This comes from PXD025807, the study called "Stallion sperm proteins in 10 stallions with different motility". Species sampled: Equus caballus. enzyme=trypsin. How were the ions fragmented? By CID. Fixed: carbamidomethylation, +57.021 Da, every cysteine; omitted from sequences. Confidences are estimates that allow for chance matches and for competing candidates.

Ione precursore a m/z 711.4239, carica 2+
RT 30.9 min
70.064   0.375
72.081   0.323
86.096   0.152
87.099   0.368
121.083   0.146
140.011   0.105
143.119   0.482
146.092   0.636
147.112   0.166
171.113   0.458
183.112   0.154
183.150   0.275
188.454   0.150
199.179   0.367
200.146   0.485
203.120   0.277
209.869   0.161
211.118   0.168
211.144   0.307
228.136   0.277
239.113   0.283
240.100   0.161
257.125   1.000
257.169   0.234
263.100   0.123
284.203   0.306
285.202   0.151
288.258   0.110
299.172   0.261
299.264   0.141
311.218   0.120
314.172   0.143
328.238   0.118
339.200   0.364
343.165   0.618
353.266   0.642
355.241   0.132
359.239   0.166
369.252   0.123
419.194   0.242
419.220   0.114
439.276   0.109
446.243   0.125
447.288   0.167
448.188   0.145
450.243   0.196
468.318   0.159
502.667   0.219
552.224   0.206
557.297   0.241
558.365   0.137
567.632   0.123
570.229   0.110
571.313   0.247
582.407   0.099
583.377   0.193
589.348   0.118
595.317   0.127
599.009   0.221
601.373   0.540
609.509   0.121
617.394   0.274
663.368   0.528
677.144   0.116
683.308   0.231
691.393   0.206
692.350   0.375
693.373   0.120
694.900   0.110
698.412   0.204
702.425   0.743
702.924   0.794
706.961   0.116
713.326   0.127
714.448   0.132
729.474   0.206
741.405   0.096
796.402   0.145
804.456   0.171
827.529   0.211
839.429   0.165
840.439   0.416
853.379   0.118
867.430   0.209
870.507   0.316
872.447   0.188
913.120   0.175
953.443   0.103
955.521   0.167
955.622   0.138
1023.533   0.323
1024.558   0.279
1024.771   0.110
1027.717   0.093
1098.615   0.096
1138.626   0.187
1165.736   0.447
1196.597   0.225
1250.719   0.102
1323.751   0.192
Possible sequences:
- QQPIQLILEAIR | 90%
Modifications: none
Calculated mass: 1420.8402 Da
Error: -4.9 ppm
Bond coverage: 5 of 11
Protein: Zonadhesin (ZAN, A0A9L0S0J2)
Measured neutral mass: 1420.833 Da
Peak assignments: 70.064 = imm(P), 86.096 = imm(L/I), 239.113 = b2-H2O, 240.100 = b2-NH3, 257.125 = b2, 314.172 = internal LEA, 339.200 = internal QPI, 359.239 = y3, 450.243 = b4-NH3, 468.318 = internal IQLI, 583.377 = y10++, 595.317 = b5, 601.373 = y5, 702.425 = prec-H2O++, 702.924 = prec-NH3++, 714.448 = y6, 804.456 = b7-NH3, 827.529 = y7, 1165.736 = y10